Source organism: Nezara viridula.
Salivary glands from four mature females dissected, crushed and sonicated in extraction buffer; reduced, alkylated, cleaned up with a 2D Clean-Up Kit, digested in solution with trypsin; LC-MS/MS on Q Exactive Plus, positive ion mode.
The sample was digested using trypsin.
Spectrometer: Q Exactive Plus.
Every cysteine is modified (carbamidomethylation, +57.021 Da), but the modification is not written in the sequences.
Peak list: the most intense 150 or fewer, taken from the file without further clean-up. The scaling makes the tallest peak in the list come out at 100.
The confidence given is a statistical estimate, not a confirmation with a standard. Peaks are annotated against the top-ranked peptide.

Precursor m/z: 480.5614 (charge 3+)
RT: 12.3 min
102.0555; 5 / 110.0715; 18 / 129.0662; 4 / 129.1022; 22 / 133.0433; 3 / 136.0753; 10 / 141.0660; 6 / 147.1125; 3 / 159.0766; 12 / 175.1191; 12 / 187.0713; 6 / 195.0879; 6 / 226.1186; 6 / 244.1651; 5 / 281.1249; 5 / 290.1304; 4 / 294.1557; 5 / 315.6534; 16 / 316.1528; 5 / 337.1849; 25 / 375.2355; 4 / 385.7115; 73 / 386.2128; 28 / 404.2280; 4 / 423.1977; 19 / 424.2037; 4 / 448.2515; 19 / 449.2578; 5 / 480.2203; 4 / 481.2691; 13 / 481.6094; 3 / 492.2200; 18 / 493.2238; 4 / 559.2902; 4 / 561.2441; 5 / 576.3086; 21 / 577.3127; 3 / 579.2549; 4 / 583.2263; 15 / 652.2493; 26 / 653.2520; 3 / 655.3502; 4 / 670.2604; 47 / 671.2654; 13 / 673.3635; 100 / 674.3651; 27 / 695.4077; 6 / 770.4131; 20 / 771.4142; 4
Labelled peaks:
| m/z | ion |
|---|---|
| 673.3635 | y6 |
| 385.7115 | y7²⁺ |
| 670.2604 | b6 |
| 386.2128 | y7²⁺ isotope |
| 674.3651 | y6 isotope |
| 652.2493 | b6-H2O |
| 337.1849 | y6²⁺ |
| 576.3086 | y5 |
| 770.4131 | y7 |
| 423.1977 | b4 |
| 448.2515 | y4 |
| 110.0715 | imm(H) |
| 583.2263 | b5 |
| 671.2654 | b6 isotope |
| 175.1191 | y1 |
| 195.0879 | b2 |
| 226.1186 | internal PQ |
| 102.0555 | imm(E) |
| 449.2578 | y4 isotope |
| 294.1557 | b3 |
| 655.3502 | y6-H2O |
| 771.4142 | y7 isotope |
| 424.2037 | b4 isotope |
| 653.2520 | b6-H2O isotope |
| 577.3127 | y5 isotope |
| 133.0433 | imm(C(cam)) |
Candidate peptides:
1. HGVECSPPQTTAR | 99%
Molecular formula: C58H94N20O21S
Precursor error: +0.0 ppm
Backbone bonds with an ion: 9 of 12
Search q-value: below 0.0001
Protein's organism: Nezara viridula
Measured neutral mass: 1438.662 Da
Order not fixed by the main ion series: H1-G2, T10-A12